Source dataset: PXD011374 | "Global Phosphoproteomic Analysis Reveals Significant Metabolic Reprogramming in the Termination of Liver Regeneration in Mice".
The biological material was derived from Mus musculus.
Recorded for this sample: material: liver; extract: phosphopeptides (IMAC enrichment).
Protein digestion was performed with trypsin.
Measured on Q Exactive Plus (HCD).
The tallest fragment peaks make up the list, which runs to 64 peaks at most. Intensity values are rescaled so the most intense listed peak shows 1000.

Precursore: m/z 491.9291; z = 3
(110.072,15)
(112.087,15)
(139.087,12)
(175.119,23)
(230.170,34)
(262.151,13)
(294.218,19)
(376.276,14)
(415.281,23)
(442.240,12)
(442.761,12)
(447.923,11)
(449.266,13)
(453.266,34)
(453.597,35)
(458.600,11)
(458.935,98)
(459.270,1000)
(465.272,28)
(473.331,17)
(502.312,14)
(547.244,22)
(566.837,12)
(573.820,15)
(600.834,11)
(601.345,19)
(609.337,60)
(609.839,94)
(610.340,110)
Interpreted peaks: imm(R-NH3) 112.087, y1 175.119, cleaved tag 230.170, y2 262.151, b1++ 294.218, b3++ 415.281, p-H3PO4+++ 459.270, y5-H3PO4 547.244, b7-H3PO4++ 601.345
Suggested sequence: (tmt)-K(tmt)LESS(ph)ESR - 35%; alternatively (tmt)-K(tmt)LES(ph)SESR - 30%; alternatively (tmt)-K(tmt)LESSES(ph)R - 30%
Taxon: Mus musculus